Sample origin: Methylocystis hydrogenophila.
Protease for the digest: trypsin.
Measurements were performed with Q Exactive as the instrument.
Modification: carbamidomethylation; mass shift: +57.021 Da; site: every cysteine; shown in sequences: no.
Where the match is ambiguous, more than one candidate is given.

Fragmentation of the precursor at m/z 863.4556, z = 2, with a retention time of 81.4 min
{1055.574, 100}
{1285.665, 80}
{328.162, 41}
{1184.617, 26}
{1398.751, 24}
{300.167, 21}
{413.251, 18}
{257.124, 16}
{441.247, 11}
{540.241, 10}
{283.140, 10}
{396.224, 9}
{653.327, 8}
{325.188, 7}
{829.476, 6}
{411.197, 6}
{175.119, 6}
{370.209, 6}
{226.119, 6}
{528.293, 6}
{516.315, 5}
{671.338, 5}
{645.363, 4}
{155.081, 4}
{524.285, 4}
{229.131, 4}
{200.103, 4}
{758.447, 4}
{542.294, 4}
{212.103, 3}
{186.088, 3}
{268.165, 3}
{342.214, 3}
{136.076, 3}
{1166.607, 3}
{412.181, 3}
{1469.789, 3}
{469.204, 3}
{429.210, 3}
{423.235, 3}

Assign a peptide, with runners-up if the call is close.
AGAGAITEPEALEIVER 99%

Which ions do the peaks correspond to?
1055.57 -> y9, 1285.67 -> y11, 328.16 -> b5, 1184.62 -> y10, 1398.75 -> y12, 300.17 -> a5, 413.25 -> a6, 257.12 -> b4, 441.25 -> b6, 653.33 -> b8-H2O, 829.48 -> y7, 175.12 -> y1, 528.29 -> y9 2+, 516.32 -> y4, 671.34 -> b8, 645.36 -> y5, 524.29 -> b7-H2O, 229.13 -> a4, 200.10 -> b3, 758.45 -> y6, 542.29 -> b7, 186.09 -> GAG internal, 1166.61 -> y10-H2O, 1469.79 -> y13, 423.24 -> b6-H2O

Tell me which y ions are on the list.
y1, y4, y5, y6, y7, y9, y10, y11, y12 and y13.